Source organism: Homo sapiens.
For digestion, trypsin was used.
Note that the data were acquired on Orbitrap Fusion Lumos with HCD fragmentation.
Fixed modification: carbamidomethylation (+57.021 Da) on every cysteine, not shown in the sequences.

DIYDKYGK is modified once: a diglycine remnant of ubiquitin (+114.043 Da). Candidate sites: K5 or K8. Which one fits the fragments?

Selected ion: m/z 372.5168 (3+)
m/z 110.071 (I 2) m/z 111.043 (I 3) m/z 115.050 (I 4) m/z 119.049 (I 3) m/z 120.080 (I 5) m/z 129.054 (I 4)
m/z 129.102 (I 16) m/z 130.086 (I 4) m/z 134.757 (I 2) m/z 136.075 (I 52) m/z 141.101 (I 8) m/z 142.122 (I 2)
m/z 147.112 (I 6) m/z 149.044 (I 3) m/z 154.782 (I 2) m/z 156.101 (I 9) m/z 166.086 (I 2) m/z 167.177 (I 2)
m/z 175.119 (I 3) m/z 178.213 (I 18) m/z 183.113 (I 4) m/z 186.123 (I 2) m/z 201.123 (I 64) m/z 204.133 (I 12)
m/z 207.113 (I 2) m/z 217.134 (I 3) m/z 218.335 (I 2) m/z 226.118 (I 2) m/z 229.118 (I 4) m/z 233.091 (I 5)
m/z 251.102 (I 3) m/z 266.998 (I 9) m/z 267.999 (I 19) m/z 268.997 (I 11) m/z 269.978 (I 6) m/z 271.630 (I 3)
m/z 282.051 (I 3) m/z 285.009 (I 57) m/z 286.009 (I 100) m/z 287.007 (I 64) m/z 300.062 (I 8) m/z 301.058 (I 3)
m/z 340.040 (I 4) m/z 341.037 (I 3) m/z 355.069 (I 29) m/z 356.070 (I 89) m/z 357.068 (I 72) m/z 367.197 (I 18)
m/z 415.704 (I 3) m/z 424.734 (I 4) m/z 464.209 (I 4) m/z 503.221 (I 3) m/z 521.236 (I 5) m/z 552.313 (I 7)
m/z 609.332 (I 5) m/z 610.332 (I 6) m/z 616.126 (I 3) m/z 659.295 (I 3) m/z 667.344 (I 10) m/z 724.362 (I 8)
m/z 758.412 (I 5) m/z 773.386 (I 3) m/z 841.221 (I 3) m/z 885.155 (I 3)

The site is K5: DIYDK[GG]YGK. Supporting ion data: y1 at 147.112, y2 at 204.133 and y3 at 367.197. Fit: K5, not K8.

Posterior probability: 99%
Peak labels: y1-H2O 129.10, y1-NH3 130.09, immonium Y 136.08, y1 147.11, y2-H2O 186.12, a2 201.12, y2 204.13, b2 229.12, y3 367.20, int. YDK[GG] 521.24, y4 609.33, y5 724.36